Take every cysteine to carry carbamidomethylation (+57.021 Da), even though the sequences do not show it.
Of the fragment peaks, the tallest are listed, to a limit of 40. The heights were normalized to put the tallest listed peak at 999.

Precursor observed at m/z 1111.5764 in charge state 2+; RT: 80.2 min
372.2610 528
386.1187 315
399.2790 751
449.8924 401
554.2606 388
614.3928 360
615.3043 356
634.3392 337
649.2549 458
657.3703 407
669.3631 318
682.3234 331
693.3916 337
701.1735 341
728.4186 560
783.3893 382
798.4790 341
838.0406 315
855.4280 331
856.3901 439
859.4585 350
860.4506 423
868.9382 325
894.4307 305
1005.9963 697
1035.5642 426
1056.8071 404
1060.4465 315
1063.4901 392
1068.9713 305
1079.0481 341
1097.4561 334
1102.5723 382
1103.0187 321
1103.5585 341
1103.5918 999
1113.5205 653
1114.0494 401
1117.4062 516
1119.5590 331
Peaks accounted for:
mz,ion
372.2610,y3 +KPK
614.3928,y5 +LE
728.4186,y7 +GG
1102.5723,y10 +MQD
855.4280,y15++
860.4506,b8-H2O
1103.5918,b10-NH3
Best candidate: VLNVSFAFELMQDGGLEKPK, about even, 40%
Measured neutral mass: 2221.138 Da

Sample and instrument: The material is from Homo sapiens. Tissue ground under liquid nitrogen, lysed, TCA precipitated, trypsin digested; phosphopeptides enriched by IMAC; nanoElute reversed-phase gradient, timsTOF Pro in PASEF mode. The sample: material: esophagogastric junction tissue. Digestion: trypsin.